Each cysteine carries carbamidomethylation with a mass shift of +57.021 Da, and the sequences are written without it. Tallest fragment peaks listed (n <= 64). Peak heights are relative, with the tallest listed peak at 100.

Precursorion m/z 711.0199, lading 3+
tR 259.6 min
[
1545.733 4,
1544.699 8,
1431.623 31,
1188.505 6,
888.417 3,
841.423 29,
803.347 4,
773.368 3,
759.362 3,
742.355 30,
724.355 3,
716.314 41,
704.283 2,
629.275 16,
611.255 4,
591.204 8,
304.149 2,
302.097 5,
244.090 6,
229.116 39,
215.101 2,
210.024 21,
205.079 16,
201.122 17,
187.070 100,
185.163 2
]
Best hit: VDGEDLLVMSENEILAVVEG, very likely, 85% / something else, long shot, 15%
PTMs: none; Formula: C91H151N21O35S; Intensity explained: 76%; Bond coverage: 8 of 19; Observed mass: 2130.038 Da
Ion assignments: [(187.070, "y2-H2O"), (201.122, "internal DL-CO"), (205.079, "y2"), (215.101, "b2"), (229.116, "internal DL"), (244.090, "internal EN"), (302.097, "internal DGE"), (304.149, "y3"), (611.255, "b6-H2O"), (629.275, "b6"), (724.355, "b7-H2O"), (742.355, "b7"), (841.423, "b8"), (1431.623, "b13"), (1544.699, "b14")]

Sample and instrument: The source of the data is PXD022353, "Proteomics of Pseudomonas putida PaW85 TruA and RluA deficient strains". Organism of origin: Pseudomonas putida KT2440. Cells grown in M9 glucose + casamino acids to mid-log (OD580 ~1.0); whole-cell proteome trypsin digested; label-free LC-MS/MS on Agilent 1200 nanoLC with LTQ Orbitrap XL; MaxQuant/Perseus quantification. Sample conditions: strain: PaW85 (KT2440 isogenic); material: whole cells; genotype: truA deletion; medium: M9 glucose + casamino acids; time: mid-log phase. Proteins were digested with trypsin. MS/MS acquired on LTQ Orbitrap XL.